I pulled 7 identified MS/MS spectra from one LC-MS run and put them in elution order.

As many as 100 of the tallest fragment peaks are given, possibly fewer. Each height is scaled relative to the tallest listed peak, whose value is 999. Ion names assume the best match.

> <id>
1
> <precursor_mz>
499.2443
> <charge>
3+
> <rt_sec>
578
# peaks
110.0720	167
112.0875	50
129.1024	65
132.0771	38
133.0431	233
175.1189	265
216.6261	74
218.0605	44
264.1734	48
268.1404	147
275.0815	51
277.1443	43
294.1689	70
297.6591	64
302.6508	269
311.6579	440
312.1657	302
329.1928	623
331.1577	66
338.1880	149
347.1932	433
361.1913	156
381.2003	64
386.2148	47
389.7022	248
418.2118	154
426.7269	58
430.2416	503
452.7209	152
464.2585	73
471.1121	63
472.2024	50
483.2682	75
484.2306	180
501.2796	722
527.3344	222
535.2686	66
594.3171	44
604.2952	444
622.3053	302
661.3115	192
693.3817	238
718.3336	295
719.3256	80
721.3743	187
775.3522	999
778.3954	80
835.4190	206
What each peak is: y1 at 175.1189 | y3 at 329.1928 | y4 at 430.2416 | y5 at 501.2796 | y6 at 661.3115 | y6²⁺ at 331.1577 | y7 at 718.3336 | y8 at 775.3522 | b2 at 294.1689 | b3 at 381.2003 | b5 at 535.2686 | b5²⁺ at 268.1404 | b6 at 622.3053 | b6²⁺ at 311.6579 | b7 at 721.3743 | b7²⁺ at 361.1913 | b8 at 778.3954 | b8²⁺ at 389.7022 | b9 at 835.4190 | b9²⁺ at 418.2118 | y3-NH3 at 312.1657 | y5-H2O at 483.2682 | b2-NH3 at 277.1443 | b6-H2O at 604.2952 | b6-H2O²⁺ at 302.6508 | a7 at 693.3817 | GC(cam) internal at 218.0605 | GGC(cam) internal at 275.0815 | imm. H at 110.0720 | imm. R-NH3 at 112.0875 | imm. C(cam) at 133.0431
Peptide matches: {"HRSPGSVGGC(cam)ATPGR": "99%"}
Modified residues: carbamidomethylation on C10
Molecular formula: C59H98N24O20S
Bond coverage: 11 of 14

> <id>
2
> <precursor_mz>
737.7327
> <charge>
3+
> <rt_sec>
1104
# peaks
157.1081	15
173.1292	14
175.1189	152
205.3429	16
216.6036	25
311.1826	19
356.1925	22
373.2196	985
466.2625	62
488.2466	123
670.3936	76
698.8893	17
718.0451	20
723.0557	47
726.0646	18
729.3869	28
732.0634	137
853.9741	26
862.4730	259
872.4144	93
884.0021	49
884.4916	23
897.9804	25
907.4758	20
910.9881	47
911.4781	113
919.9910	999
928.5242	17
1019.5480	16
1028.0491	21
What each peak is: y1 at 175.1189 | y3 at 373.2196 | y4 at 488.2466 | y8 at 872.4144 | y20²⁺ at 1028.0491 | b13²⁺ at 670.3936 | b17²⁺ at 862.4730 | b18²⁺ at 919.9910 | y1-H2O at 157.1081 | y3-NH3 at 356.1925 | b18-H2O²⁺ at 910.9881 | b18-NH3²⁺ at 911.4781 | p-NH3³⁺ at 732.0634
Peptide matches: {"RGGKPATVTITTRPATDDPTR": "90%"}
Modified residues: none
Molecular formula: C92H159N31O32
Bond coverage: 5 of 20

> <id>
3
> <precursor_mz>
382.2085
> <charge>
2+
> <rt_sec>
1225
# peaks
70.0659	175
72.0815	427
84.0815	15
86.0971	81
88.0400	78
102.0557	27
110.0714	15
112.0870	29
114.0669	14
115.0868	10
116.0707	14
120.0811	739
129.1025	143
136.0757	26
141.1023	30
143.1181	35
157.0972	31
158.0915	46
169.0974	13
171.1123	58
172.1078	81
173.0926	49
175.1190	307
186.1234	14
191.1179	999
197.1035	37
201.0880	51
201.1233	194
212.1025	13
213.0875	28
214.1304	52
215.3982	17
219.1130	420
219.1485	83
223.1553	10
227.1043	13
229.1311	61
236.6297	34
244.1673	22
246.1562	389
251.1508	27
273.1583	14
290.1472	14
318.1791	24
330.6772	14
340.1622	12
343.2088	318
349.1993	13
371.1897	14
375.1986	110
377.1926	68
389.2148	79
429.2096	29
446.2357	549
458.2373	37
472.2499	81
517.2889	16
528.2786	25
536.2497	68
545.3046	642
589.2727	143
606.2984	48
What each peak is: y1 at 175.1190 | y2 at 246.1562 | y3 at 375.1986 | y4 at 446.2357 | y5 at 545.3046 | y5²⁺ at 273.1583 | b2 at 219.1130 | b3 at 318.1791 | b4 at 389.2148 | y1-NH3 at 158.0915 | y2-NH3 at 229.1311 | y4-NH3 at 429.2096 | y5-NH3 at 528.2786 | a2 at 191.1179 | VA-CO internal at 143.1181 | VA internal at 171.1123 | AE-CO internal at 173.0926 | AE internal at 201.0880 | VAEA internal at 371.1897 | imm. V at 72.0815 | imm. E at 102.0557 | imm. R-NH3 at 112.0870 | imm. F at 120.0811
Peptide matches: {"AFVAEAR": "99%"}
Modified residues: none
Molecular formula: C34H54N10O10
Bond coverage: 5 of 6

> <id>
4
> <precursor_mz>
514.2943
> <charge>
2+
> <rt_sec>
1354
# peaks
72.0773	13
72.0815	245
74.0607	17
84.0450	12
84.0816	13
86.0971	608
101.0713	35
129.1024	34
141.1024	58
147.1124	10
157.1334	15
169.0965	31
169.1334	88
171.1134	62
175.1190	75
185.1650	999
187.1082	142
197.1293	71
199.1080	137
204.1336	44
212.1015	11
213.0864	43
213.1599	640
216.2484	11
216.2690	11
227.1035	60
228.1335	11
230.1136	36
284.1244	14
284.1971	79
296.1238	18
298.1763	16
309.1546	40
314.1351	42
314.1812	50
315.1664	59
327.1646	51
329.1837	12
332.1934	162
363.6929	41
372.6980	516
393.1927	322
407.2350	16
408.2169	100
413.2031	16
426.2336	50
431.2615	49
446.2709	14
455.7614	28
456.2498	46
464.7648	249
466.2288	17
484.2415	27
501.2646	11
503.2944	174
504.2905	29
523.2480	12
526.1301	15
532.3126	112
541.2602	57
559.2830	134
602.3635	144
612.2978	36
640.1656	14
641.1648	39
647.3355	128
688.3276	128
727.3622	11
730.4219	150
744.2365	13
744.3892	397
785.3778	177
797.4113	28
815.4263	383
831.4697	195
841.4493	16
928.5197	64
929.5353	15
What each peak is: y1 at 147.1124 | y2 at 204.1336 | y3 at 332.1934 | y4 at 431.2615 | y5 at 532.3126 | y6 at 647.3355 | y7 at 744.3892 | y7²⁺ at 372.6980 | y8 at 815.4263 | y8²⁺ at 408.2169 | b2 at 213.1599 | b3 at 284.1971 | y1-H2O at 129.1024 | y2-NH3 at 187.1082 | y3-H2O at 314.1812 | y3-NH3 at 315.1664 | y7-NH3 at 727.3622 | y7-H2O²⁺ at 363.6929 | y8-H2O at 797.4113 | y9-NH3²⁺ at 456.2498 | a2 at 185.1650 | AP-CO internal at 141.1024 | AP internal at 169.0965 | PD internal at 213.0864 | VQ internal at 228.1335 | APD internal at 284.1244 | PDT-H2O internal at 296.1238 | PDT internal at 314.1351 | TVQ internal at 329.1837 | PDTV internal at 413.2031 | PDTVQ internal at 541.2602 | imm. V at 72.0815 | imm. T at 74.0607 | imm. Q-NH3 at 84.0450 | imm. K-NH3 at 84.0816 | imm. L/I at 86.0971 | imm. Q at 101.0713
Peptide matches: {"VIAPDTVQGK": "99%"}
Modified residues: none
Molecular formula: C45H78N12O15
Bond coverage: 8 of 9

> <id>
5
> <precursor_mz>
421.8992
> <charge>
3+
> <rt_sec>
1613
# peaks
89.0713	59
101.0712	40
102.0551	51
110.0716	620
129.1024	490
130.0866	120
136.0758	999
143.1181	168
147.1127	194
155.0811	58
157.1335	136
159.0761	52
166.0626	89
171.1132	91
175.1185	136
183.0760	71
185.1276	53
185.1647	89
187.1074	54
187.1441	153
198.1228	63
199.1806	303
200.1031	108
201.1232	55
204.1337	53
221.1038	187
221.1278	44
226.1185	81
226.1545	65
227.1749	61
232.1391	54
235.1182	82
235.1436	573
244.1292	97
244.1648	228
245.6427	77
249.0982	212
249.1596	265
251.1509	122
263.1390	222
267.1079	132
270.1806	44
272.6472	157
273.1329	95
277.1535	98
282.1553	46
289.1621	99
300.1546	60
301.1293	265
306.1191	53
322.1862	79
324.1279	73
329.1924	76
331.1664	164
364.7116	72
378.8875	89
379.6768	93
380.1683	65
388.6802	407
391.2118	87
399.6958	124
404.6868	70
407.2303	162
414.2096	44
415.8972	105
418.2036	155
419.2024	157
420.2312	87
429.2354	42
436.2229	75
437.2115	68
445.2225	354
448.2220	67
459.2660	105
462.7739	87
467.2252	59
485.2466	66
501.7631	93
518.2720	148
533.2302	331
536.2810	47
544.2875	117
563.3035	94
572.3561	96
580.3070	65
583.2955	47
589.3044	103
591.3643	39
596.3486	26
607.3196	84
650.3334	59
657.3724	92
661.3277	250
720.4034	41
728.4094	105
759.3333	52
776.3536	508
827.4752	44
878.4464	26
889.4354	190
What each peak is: y1 at 147.1127 | y2 at 244.1648 | y3 at 407.2303 | y4 at 544.2875 | y4²⁺ at 272.6472 | y5 at 657.3724 | y5²⁺ at 329.1924 | y6 at 728.4094 | y6²⁺ at 364.7116 | y7 at 827.4752 | y10³⁺ at 378.8875 | b2 at 267.1079 | b3 at 324.1279 | b4 at 437.2115 | b5 at 536.2810 | b6 at 607.3196 | b7 at 720.4034 | b8²⁺ at 429.2354 | y1-H2O at 129.1024 | y1-NH3 at 130.0866 | y2-H2O at 226.1545 | b2-H2O at 249.0982 | b3-H2O at 306.1191 | b4-H2O at 419.2024 | b5-H2O at 518.2720 | b6-H2O at 589.3044 | b8-H2O²⁺ at 420.2312 | b9-H2O²⁺ at 501.7631 | a1 at 102.0551 | p-H2O³⁺ at 415.8972 | GLV internal at 270.1806 | AIH internal at 322.1862 | AIHY internal at 485.2466 | imm. H at 110.0716 | imm. Y at 136.0758
Peptide matches: {"EHGLVAIHYPK": "99%"}
Modified residues: none
Molecular formula: C59H90N16O15
Bond coverage: 10 of 10

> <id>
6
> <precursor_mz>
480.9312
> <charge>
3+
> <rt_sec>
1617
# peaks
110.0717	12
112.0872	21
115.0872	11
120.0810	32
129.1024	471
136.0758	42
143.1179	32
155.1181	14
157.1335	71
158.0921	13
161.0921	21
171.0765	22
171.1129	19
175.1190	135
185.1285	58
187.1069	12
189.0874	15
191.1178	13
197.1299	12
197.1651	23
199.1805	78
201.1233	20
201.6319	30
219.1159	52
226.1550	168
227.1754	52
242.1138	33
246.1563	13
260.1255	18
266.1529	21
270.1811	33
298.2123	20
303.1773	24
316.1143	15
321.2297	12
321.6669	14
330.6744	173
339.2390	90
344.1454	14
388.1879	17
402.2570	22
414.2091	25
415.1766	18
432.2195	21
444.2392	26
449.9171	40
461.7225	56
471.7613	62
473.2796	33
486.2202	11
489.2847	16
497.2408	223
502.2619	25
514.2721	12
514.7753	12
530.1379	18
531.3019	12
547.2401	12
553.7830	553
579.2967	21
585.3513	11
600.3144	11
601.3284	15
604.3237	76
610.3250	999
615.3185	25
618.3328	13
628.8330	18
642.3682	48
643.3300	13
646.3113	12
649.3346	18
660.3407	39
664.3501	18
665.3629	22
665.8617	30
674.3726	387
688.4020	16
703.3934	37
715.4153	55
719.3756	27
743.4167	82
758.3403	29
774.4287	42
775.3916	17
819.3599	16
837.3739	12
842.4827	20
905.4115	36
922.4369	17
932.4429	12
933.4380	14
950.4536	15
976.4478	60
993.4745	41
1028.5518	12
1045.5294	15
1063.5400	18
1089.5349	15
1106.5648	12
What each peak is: y5 at 585.3513 | y6 at 642.3682 | y7 at 743.4167 | y8 at 842.4827 | y10 at 1028.5518 | y10²⁺ at 514.7753 | y11²⁺ at 579.2967 | y12²⁺ at 628.8330 | y13²⁺ at 664.3501 | b2 at 185.1285 | y1-H2O at 129.1024 | y2-H2O at 226.1550 | a2 at 157.1335 | imm. R-NH3 at 112.0872
Peptide matches: {"LAVEDAVTGGQRPK": "90%"}
Modified residues: none
Molecular formula: C61H105N19O21
Bond coverage: 8 of 13

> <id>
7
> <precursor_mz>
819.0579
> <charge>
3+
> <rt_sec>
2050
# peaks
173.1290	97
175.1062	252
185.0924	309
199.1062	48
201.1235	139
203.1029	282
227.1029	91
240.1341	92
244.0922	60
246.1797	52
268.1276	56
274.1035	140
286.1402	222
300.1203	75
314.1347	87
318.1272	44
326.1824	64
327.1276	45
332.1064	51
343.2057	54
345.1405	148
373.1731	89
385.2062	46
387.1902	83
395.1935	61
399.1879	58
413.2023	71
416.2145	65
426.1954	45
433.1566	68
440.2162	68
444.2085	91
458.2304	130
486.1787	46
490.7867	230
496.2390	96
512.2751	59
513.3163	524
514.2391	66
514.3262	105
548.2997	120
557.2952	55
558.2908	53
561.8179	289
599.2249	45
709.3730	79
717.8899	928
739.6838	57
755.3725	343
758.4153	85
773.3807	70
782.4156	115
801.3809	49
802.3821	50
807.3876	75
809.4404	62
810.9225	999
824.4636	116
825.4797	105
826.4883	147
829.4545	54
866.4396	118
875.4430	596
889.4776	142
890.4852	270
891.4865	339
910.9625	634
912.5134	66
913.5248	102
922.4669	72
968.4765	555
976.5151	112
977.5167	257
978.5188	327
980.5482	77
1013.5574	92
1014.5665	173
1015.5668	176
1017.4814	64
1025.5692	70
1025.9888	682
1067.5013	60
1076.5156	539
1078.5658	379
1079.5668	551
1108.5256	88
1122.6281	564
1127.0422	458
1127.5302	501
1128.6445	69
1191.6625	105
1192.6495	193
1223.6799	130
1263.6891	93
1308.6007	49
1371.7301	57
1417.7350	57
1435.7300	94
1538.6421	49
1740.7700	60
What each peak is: y3 at 343.2057 | y5 at 513.3163 | y8 at 824.4636 | y9²⁺ at 490.7867 | y10²⁺ at 548.2997 | y13²⁺ at 717.8899 | y14²⁺ at 782.4156 | y15²⁺ at 810.9225 | y16²⁺ at 875.4430 | y17²⁺ at 910.9625 | y18²⁺ at 968.4765 | y19²⁺ at 1025.9888 | y20²⁺ at 1076.5156 | y21²⁺ at 1127.0422 | b2 at 203.1029 | y3-NH3 at 326.1824 | y10-NH3 at 1078.5658 | y13-NH3 at 1417.7350 | y13-NH3²⁺ at 709.3730 | y16-H2O²⁺ at 866.4396 | y19-NH3²⁺ at 1017.4814 | y20-H2O²⁺ at 1067.5013 | b2-H2O at 185.0924 | b3-H2O at 286.1402 | b4-H2O at 387.1902 | a2 at 175.1062 | EP-CO internal at 199.1062 | EP internal at 227.1029 | APA internal at 240.1341 | VDVA internal at 385.2062 | TTDD internal at 433.1566
Peptide matches: {"TTTTDDAEGEPLEDRPVDVAPAR": "99%"}
Modified residues: none
Molecular formula: C101H163N29O42
Bond coverage: 14 of 22

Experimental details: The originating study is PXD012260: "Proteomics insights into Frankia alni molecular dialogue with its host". The biological material was derived from Frankia alni ACN14a. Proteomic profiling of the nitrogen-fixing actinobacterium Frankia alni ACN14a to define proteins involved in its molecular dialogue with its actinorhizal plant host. Sample conditions: strain: ACN14a. The peptides result from digestion with trypsin. For these measurements the instrument was Q Exactive.